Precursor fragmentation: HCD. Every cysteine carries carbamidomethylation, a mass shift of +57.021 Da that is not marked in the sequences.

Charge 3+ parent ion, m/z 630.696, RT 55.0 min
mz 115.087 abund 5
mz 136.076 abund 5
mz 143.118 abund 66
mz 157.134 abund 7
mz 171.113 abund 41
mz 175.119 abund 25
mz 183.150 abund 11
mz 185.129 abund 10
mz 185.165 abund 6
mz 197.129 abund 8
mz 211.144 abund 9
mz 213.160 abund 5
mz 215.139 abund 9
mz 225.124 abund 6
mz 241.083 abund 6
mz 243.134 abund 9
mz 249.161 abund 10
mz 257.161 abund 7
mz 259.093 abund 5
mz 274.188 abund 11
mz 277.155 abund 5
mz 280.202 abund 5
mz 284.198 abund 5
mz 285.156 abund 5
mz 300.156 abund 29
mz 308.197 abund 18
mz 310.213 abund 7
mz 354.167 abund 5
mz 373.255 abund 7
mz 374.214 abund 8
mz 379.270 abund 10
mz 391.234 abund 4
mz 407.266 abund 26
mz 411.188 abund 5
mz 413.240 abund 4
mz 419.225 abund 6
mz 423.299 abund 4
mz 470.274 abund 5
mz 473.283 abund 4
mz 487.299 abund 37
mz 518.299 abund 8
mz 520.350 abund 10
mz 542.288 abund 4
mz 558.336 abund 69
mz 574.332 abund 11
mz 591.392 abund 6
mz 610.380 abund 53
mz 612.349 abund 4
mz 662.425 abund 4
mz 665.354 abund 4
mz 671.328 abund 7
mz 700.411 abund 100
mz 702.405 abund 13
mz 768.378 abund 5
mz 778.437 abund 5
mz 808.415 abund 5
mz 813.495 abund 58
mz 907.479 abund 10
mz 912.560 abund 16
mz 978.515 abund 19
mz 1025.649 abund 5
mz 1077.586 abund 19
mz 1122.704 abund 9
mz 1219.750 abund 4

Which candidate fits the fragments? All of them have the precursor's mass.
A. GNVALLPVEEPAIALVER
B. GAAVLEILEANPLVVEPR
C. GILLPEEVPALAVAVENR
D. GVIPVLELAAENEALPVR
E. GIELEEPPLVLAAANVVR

E - GIELEEPPLVLAAANVVR. Looking at matched b and y ions, we get 1 for A, 1 for B, 3 for C, 2 for D and 20 for E.

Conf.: very high
Fragment assignments: 143.12 = a2, 157.13 = internal LA-CO, 171.11 = b2, 175.12 = y1, 183.15 = internal PL-CO, 185.13 = internal LA, 185.17 = internal LV-CO, 211.14 = internal PL, 213.16 = internal LV, 215.14 = internal IE-CO, 225.12 = internal IE-H2O, 241.08 = internal EE-H2O, 243.13 = internal IE, 257.16 = y2-NH3, 259.09 = internal EE, 274.19 = y2, 284.20 = internal VLA, 285.16 = internal ANV, 300.16 = b3, 308.20 = internal PPL, 310.21 = internal PLV, 373.26 = y3, 407.27 = internal PPLV, 413.24 = b4, 423.30 = internal PLVL, 470.27 = y4-NH3, 487.30 = y4, 520.35 = internal PPLVL, 542.29 = b5, 558.34 = y5, 610.38 = y12++, 612.35 = y6-NH3, 671.33 = b6, 700.41 = y7, 768.38 = b7, 813.50 = y8, 912.56 = y9, 978.52 = b9, 1025.65 = y10, 1077.59 = b10, 1122.70 = y11, 1219.75 = y12